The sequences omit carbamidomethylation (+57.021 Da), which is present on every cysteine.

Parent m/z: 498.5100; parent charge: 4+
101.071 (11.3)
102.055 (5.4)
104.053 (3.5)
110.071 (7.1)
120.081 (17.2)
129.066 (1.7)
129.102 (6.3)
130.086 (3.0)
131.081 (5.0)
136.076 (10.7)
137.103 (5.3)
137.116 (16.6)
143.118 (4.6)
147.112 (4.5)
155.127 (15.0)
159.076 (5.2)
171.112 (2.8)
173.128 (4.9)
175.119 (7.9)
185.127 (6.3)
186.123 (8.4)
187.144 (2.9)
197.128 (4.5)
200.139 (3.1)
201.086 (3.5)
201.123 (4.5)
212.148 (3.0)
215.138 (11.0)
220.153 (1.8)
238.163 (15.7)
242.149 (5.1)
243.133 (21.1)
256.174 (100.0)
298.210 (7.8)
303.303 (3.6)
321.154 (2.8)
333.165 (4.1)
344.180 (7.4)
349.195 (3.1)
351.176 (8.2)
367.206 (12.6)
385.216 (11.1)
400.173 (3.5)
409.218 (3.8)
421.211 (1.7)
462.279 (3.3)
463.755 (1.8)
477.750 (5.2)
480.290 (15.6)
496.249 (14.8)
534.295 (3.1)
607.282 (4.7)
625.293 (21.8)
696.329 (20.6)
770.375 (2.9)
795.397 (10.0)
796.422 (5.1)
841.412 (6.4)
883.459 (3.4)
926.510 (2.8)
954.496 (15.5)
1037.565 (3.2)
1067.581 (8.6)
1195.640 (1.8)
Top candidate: ASGDSARPVLLQVAESAYR via the M+1 peak
Certainty: 55%
Alternative assignments: ASGDSARPVLLQ[+0.9840]VAESAYR, 30%
The 1 Da shift has two readings: isotope or deamidation.
Source protein: Electrogenic aspartate/glutamate antiporter SLC25A13, mitochondrial (SLC25A13, Q9UJS0)
Measured neutral mass: 1990.011 Da (M+1 peak)
Peak assignments (first sequence): 175.119: y(1) | 409.218: y(3) | 496.249: y(4) | 625.293: y(5) | 696.329: y(6) | 795.397: y(7) | 159.076: b(2) | 841.412: b(9) | 421.211: b(9)(2+) | 954.496: b(10) | 477.750: b(10)(2+) | 1067.581: b(11) | 534.295: b(11)(2+) | 1195.640: b(12) | 321.154: y(2)-NH3 | 607.282: y(5)-H2O | 131.081: a(2) | 101.071: imm(Q) | 102.055: imm(E) | 136.076: imm(Y)

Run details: Species of origin: Homo sapiens. Conditions of this sample: strain: HEK293; material: cells; extract: total proteome; method: SILAC labelling; fraction: 04. Protease: trypsin. The technique used to fragment the peptides was HCD.